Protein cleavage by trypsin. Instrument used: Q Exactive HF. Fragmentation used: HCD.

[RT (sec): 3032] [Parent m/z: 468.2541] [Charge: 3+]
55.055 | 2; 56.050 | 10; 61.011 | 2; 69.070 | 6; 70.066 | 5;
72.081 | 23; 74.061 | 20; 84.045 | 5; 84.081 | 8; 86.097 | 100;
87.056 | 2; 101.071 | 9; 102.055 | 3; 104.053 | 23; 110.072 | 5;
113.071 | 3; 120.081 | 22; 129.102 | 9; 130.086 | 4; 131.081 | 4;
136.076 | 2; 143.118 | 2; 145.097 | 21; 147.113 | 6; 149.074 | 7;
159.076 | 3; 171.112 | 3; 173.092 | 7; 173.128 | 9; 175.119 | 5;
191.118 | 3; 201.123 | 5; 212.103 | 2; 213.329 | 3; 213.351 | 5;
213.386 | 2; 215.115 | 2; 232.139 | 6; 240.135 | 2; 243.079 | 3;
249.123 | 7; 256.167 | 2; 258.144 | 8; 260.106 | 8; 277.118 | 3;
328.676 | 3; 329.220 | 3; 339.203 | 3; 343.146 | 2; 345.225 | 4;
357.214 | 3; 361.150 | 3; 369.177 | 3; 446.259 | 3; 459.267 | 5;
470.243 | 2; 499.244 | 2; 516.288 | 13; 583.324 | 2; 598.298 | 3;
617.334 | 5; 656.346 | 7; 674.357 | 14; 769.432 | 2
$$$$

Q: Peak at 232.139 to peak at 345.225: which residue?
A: gap=113.086; residue=leucine or isoleucine (L/I); residue mass=113.084

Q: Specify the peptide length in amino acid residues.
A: Its length is 14 residues.

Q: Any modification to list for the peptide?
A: No.

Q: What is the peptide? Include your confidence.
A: MQTVGVIGTGNIGR (99%)

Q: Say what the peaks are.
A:
m/z 72.081: immonium V
m/z 74.061: immonium T
m/z 84.045: immonium Q-17
m/z 86.097: immonium L/I
m/z 87.056: immonium N
m/z 101.071: immonium Q
m/z 104.053: immonium M
m/z 131.081: internal GT-28
m/z 143.118: internal IG-28
m/z 159.076: internal GT
m/z 171.112: internal IG
m/z 173.128: internal TV-28
m/z 175.119: y(1)
m/z 201.123: internal TV
m/z 215.115: y(2)-17
m/z 232.139: y(2)
m/z 240.135: internal TVG-18
m/z 243.079: b(2)-17
m/z 256.167: internal VGV
m/z 258.144: internal TVG
m/z 260.106: b(2)
m/z 328.676: y(7)-18^2
m/z 343.146: b(3)-18
m/z 345.225: y(3)
m/z 357.214: internal TVGV
m/z 361.150: b(3)
m/z 459.267: y(4)
m/z 516.288: y(5)
m/z 598.298: b(6)-18
m/z 617.334: y(6)
m/z 656.346: y(7)-18
m/z 674.357: y(7)
m/z 769.432: y(8)-18

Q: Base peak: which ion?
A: Assignment for m/z 86.097: immonium L/I, i.e. the immonium ion of leucine or isoleucine.

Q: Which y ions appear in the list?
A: y1, y2, y3, y4, y5, y6 and y7.

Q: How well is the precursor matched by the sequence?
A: +0.5 ppm, based on a calculated m/z of 468.2539.

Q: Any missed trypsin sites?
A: Count: 0.